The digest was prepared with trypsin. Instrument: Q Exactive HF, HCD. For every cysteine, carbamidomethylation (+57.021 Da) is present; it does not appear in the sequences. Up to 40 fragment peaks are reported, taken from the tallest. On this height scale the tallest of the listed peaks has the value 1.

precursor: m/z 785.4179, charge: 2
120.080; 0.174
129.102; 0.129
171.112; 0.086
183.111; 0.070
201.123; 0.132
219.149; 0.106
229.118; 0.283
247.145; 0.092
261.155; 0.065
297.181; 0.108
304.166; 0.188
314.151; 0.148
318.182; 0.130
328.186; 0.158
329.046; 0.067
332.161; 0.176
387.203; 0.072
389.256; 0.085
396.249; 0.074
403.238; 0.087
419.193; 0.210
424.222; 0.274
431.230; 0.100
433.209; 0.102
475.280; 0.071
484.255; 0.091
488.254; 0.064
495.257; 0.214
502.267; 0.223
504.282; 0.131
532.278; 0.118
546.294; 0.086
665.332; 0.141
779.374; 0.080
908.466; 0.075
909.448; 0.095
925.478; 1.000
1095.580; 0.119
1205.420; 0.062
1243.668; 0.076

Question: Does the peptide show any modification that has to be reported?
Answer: None to report.

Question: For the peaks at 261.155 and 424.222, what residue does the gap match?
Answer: Delta = 163.067; match: tyrosine (Y) (residue mass 163.063).

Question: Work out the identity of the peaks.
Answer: 261.16 [y2], 424.22 [y3], 495.26 [y4], 925.48 [y8], 1095.58 [y10], 229.12 [b2], 328.19 [b3], 532.28 [b5], 129.10 [y1-H2O], 908.47 [y8-NH3], 201.12 [a2], 504.28 [a5], 171.11 [GI internal], 219.15 [VF-CO internal], 247.15 [VF internal], 304.17 [VFG internal], 314.15 [PSF-H2O internal], 318.18 [FGI internal], 332.16 [PSF internal], 419.19 [DVFG internal], 431.23 [PSFV internal], 502.27 [PSFVA internal], 665.33 [PSFVAY internal], 120.08 [imm(F)]

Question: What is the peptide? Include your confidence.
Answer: LDVFGIPSFVAYNK (0.99)

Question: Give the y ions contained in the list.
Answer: y2, y3, y4, y8 and y10.

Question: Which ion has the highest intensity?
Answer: It is y8 at m/z 925.478: the last 8 residues (PSFVAYNK), charge 1+.

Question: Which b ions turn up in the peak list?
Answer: b2, b3 and b5.

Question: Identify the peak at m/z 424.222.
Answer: m/z 424.222 corresponds to y3, i.e. the last 3 residues (YNK), charge 1+.